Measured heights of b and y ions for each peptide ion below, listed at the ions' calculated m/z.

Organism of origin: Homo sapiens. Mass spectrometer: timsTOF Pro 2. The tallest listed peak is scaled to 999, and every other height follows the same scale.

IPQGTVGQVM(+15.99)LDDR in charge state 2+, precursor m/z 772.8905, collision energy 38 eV
211.14: 624 (b2)
290.15: 999 (y2)
405.17: 736 (y3)
497.27: 481 (b5)
518.26: 823 (y4)
596.34: 763 (b6)
665.29: 976 (y5)
764.36: 684 (y6)
781.42: 379 (b8)
892.42: 634 (y7)
949.44: 393 (y8)
1048.51: 476 (y9)

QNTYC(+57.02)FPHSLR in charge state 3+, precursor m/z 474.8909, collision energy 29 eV
256.65: 282 (y4++)
305.18: 434 (y5++)
344.16: 286 (b3)
375.24: 216 (y3)
378.71: 280 (y6++)
458.73: 528 (y7++)
507.22: 110 (b4)
512.29: 422 (y4)
540.26: 264 (y8++)
590.78: 148 (y9++)
609.35: 999 (y5)
756.42: 486 (y6)
916.45: 89 (y7)
1079.51: 130 (y8)

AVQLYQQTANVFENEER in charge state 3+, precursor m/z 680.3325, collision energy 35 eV
299.17: 604 (b3)
304.16: 876 (y2)
412.26: 592 (b4)
433.20: 448 (y3)
547.25: 999 (y4)
575.32: 444 (b5)
676.29: 645 (y5)
703.38: 703 (b6)
814.37: 613 (y13++)
823.36: 312 (y6)
831.44: 650 (b7)
870.91: 679 (y14++)
922.43: 411 (y7)
932.48: 333 (b8)
1003.52: 440 (b9)
1036.47: 210 (y8)
1107.51: 613 (y9)
1117.56: 456 (b10)
1208.55: 292 (y10)
1216.63: 444 (b11)
1336.61: 259 (y11)

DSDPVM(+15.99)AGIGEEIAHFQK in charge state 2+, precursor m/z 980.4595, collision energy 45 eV
415.15: 999 (b4)
422.24: 726 (y3)
514.21: 409 (b5)
559.30: 809 (y4)
630.34: 351 (y5)
661.25: 370 (b6)
732.29: 663 (b7)
743.42: 487 (y6)
789.31: 629 (b8)
872.46: 960 (y7)
902.39: 453 (b9)
1001.51: 190 (y8)
1058.53: 707 (y9)
1228.63: 531 (y11)
1299.67: 512 (y12)

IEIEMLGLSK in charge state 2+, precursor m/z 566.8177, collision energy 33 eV
347.23: 948 (y3)
404.25: 522 (y4)
517.33: 819 (y5)
648.37: 492 (y6)
777.42: 666 (y7)
890.50: 999 (y8)
1019.54: 415 (y9)

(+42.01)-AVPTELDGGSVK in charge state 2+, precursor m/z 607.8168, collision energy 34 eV
310.18: 877 (b3)
447.26: 651 (y5)
562.28: 547 (y6)
675.37: 714 (y7)
804.41: 389 (y8)
905.46: 714 (y9)
1002.51: 999 (y10)
1101.58: 393 (y11)

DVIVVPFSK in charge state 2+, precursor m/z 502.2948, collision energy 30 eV
381.21: 547 (y3)
427.26: 378 (b4)
478.27: 999 (y4)
577.33: 440 (y5)
676.40: 658 (y6)
789.49: 465 (y7)
888.56: 280 (y8)

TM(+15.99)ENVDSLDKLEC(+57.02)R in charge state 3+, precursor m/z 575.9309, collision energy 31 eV
249.09: 429 (b2)
335.15: 416 (y2)
353.19: 490 (y5++)
378.13: 305 (b3)
464.19: 369 (y3)
492.18: 459 (b4)
510.76: 402 (y8++)
568.27: 566 (y9++)
577.28: 439 (y4)
591.24: 496 (b5)
674.83: 271 (y11++)
705.37: 372 (y5)
739.35: 999 (y12++)
812.87: 516 (y13++)
820.40: 369 (y6)
933.48: 426 (y7)
1020.51: 235 (y8)
1135.54: 201 (y9)

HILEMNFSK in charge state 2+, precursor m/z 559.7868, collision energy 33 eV
251.15: 629 (b2)
364.23: 554 (b3)
381.21: 762 (y3)
493.28: 901 (b4)
495.26: 745 (y4)
624.32: 572 (b5)
626.30: 774 (y5)
738.36: 589 (b6)
755.34: 762 (y6)
868.42: 999 (y7)
885.43: 624 (b7)
972.46: 393 (b8)
981.51: 560 (y8)

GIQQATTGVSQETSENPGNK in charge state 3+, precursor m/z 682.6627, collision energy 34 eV
318.18: 787 (y3)
415.23: 986 (y4)
427.23: 663 (b4)
498.27: 544 (b5)
529.27: 902 (y5)
595.77: 742 (y11++)
599.31: 654 (b6)
658.32: 637 (y6)
700.36: 279 (b7)
745.35: 650 (y7)
757.38: 800 (b8)
810.38: 637 (y16++)
846.40: 690 (y8)
856.45: 203 (b9)
938.44: 999 (y18++)
943.48: 588 (b10)
975.44: 491 (y9)
1071.54: 530 (b11)
1103.50: 402 (y10)
1190.53: 44 (y11)

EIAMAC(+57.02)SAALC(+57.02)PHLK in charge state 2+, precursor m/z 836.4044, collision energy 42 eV
243.13: 650 (b2)
314.17: 344 (b3)
494.31: 999 (y4)
516.25: 291 (b5)
654.34: 175 (y5)
676.28: 278 (b6)
767.42: 483 (y6)
834.35: 109 (b8)
838.46: 119 (y7)
905.39: 299 (b9)
909.50: 271 (y8)
996.53: 486 (y9)
1018.47: 392 (b10)
1156.56: 197 (y10)
1227.60: 273 (y11)

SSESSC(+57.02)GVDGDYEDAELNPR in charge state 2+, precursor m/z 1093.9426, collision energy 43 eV
272.17: 999 (y2)
386.21: 275 (y3)
391.15: 388 (b4)
478.18: 441 (b5)
499.30: 495 (y4)
628.34: 408 (y5)
638.21: 690 (b6)
695.23: 349 (b7)
699.38: 392 (y6)
794.30: 405 (b8)
909.33: 564 (b9)
943.45: 153 (y8)
966.35: 206 (b10)
1081.37: 329 (b11)
1106.51: 242 (y9)
1221.54: 236 (y10)
1244.44: 365 (b12)
1278.56: 262 (y11)
1393.59: 352 (y12)
1488.51: 378 (b14)
1549.68: 176 (y14)
1688.59: 249 (b16)

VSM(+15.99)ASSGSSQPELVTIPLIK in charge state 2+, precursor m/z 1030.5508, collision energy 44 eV
470.33: 999 (y4)
684.47: 346 (y6)
723.30: 584 (b8)
810.33: 999 (b9)
938.39: 502 (b10)
1122.71: 515 (y10)
1250.77: 377 (y11)